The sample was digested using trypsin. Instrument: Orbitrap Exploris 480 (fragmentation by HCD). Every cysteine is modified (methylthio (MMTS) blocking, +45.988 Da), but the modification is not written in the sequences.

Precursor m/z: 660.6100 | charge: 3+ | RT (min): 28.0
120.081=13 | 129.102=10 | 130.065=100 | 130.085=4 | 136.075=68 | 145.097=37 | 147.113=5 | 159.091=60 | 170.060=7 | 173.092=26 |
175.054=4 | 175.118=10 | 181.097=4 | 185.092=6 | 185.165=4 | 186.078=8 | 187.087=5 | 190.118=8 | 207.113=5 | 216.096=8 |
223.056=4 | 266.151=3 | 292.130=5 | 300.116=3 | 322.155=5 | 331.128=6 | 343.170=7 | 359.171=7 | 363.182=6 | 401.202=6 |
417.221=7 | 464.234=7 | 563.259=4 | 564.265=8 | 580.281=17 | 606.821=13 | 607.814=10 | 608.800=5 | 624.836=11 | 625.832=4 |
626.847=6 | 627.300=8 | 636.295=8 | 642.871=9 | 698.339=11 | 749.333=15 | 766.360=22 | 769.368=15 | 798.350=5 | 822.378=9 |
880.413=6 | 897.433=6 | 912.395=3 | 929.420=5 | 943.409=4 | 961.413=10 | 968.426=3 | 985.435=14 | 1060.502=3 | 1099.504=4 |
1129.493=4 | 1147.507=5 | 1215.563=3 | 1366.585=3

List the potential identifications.
1) TCNFSYSAYQAAYTTDK, probability 99%

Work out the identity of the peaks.
120.081: imm F, 129.102: y1-H2O, 130.085: y1-NH3, 136.075: imm Y, 147.113: y1, 173.092: y3-H2O++, 223.056: a2, 363.182: y3, 464.234: y4, 627.300: y5, 698.339: y6, 769.368: y7, 880.413: y8-NH3, 897.433: y8, 1060.502: y9

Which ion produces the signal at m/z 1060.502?
m/z 1060.502 is due to y9, that is, the last 9 residues (YQAAYTTDK), charge 1+.